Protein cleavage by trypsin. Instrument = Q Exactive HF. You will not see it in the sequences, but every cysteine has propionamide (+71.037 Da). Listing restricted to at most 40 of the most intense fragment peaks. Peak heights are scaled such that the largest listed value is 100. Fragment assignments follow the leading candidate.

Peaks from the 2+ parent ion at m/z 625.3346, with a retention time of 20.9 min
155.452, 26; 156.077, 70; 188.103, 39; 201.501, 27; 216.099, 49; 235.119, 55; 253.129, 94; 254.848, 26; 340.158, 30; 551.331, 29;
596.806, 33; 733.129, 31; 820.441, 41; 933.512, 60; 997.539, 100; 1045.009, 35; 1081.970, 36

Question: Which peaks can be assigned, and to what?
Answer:
- 156.077: y1
- 253.129: y2
- 340.158: y3
- 820.441: y7
- 933.512: y8
- 216.099: b2
- 997.539: b9
- 235.119: y2-H2O
- 188.103: a2

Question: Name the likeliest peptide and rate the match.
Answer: NTTLNRPLSPH
Chance of being right: 0.99

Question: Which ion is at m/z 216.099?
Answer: Peak m/z 216.099 -> b2: the first 2 residues (NT), charge 1+.